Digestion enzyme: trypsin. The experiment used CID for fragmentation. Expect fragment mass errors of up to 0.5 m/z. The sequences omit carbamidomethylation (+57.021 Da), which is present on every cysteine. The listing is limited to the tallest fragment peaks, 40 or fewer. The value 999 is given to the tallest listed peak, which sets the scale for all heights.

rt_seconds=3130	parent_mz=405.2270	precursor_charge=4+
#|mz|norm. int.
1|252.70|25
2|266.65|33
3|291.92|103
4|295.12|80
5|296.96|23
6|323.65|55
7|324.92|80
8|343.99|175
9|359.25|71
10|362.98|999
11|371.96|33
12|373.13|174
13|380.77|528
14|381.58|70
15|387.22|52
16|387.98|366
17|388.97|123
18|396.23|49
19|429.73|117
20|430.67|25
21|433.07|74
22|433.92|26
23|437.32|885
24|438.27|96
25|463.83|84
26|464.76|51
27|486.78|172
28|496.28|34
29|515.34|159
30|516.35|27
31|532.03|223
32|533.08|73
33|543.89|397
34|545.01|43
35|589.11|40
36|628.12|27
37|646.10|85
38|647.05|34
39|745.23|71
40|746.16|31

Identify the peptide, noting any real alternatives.
LDFGVGGVIPIHTHR
Reliability: very strong, 99%

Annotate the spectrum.
- y6++, 380.77
- y7++, 437.32
- y7+++, 291.92
- y8++, 486.78
- y9++, 515.34
- y9+++, 343.99
- y10++, 543.89
- y10+++, 362.98
- y13+++, 463.83
- b4, 433.07
- b5, 532.03
- b6, 589.11
- b7, 646.10
- b8, 745.23
- b8++, 373.13
- b9++, 429.73
- b4 isotope, 433.92
- b7 isotope, 647.05
- b8 isotope, 746.16